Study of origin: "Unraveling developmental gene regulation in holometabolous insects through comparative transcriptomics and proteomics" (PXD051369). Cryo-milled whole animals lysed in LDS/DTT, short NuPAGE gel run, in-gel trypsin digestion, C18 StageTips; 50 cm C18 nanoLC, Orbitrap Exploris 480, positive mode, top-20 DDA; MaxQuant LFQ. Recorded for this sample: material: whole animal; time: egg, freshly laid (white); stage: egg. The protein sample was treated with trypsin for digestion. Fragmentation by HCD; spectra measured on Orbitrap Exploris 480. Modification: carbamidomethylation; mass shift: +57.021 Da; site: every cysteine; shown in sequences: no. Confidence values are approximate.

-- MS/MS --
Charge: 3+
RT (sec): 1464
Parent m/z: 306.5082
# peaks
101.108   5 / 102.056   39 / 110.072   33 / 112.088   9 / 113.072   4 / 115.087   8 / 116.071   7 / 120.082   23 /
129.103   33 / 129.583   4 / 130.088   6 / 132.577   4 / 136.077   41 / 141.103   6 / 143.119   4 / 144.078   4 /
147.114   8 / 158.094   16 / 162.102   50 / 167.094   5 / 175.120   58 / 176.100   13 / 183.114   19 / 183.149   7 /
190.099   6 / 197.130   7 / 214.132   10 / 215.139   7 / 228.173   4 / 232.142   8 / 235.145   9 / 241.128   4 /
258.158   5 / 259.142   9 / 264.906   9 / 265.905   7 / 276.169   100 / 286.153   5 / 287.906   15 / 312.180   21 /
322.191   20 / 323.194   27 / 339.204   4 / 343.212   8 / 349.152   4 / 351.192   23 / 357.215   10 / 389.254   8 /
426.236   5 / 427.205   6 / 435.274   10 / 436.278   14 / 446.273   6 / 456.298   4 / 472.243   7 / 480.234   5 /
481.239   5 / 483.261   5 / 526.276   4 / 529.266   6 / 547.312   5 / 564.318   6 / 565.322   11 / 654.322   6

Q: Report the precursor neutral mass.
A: M = (m/z − 1.00728) × 3 = 916.503 Da.

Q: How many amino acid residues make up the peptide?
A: Length: 8 residues.

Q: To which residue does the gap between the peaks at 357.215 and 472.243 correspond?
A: The spacing comes out at 115.028. That corresponds to aspartate (D), residue mass 115.027.

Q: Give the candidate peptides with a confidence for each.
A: KVEDGLTR
How sure: very high

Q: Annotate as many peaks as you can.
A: 101.108 is a1, 102.056 is E immonium, 112.088 is R-NH3 immonium, 129.583 is y2-H2O++, 158.094 is y1-NH3, 175.120 is y1, 228.173 is b2, 258.158 is y2-H2O, 259.142 is y2-NH3, 276.169 is y2, 339.204 is b3-H2O, 357.215 is b3, 389.254 is y3, 446.273 is y4, 472.243 is b4, 529.266 is b5
Likely co-fragmented peptide: RGHEIFR [z=3] - 214.132 is b2, 322.191 is y2, 351.192 is b3, 435.274 is y3, 480.234 is b4, 564.318 is y4